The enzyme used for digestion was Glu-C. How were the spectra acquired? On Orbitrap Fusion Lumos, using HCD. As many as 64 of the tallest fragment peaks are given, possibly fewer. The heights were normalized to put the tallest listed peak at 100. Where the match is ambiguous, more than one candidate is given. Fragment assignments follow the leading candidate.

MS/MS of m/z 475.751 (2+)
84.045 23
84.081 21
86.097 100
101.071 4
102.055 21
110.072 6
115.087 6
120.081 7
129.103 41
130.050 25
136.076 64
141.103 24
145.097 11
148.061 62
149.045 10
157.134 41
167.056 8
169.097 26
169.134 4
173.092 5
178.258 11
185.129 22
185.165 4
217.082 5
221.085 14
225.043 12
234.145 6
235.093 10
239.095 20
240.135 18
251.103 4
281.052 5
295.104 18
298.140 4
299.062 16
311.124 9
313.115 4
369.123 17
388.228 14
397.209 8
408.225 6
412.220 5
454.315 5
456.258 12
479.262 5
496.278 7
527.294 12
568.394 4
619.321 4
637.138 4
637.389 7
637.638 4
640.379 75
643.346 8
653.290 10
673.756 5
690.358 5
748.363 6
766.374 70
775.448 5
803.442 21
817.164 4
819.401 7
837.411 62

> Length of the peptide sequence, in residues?
Peptide length = 8 residues.

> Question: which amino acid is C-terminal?
Glutamate, E.

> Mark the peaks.
84.045  immonium E-18
86.097  immonium L/I
102.055  immonium E
130.050  y1-18
136.076  immonium Y
148.061  y1
157.134  a2
185.129  b2
311.124  y2
454.315  b4
456.258  int. LRAD
640.379  b6
653.290  y5
748.363  y6-18
766.374  y6
775.448  a7
803.442  b7
819.401  y7-18
837.411  y7

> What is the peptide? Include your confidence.
LALRADYE
Probability correct: 99%

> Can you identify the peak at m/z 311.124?
The ion y2 gives the peak at m/z 311.124; it corresponds to the last 2 residues (YE), charge 1+.

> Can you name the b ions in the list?
b2, b4, b6 and b7.

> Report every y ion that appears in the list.
y1, y2, y5, y6 and y7.